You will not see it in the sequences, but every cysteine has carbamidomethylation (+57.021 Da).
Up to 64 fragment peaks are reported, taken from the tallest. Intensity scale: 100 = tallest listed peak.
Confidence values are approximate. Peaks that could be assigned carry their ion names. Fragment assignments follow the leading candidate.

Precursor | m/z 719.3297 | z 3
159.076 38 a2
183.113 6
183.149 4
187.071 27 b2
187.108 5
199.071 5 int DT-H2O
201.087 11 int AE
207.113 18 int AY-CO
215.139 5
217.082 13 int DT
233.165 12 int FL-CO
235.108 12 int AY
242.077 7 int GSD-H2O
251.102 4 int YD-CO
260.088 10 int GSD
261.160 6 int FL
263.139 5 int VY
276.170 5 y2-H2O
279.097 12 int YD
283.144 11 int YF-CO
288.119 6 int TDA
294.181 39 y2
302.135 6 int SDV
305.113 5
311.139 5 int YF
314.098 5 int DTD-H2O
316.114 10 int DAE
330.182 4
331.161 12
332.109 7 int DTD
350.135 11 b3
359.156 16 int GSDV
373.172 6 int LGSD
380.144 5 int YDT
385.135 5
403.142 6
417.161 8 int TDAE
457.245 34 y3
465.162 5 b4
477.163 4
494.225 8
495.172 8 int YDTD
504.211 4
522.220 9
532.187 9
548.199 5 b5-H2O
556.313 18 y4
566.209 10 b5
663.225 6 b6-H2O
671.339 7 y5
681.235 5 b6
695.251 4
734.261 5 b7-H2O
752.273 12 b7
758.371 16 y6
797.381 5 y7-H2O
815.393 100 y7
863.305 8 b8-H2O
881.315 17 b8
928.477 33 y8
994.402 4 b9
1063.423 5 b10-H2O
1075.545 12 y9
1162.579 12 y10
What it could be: {"DAYDTDAELSFLGSDVYFK": "99%"}
Modifications: none | Chemical formula: C98H138N20O35 | Theoretical neutral mass: 2154.9633 Da | Bonds covered: 16 of 18 | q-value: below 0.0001 | Protein's organism: Aliivibrio salmonicida

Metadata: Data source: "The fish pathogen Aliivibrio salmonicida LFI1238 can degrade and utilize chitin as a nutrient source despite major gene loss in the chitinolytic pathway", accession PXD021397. Sample origin: Aliivibrio salmonicida LFI1238. The sample was digested using trypsin. Instrument: Q Exactive; fragmentation: HCD.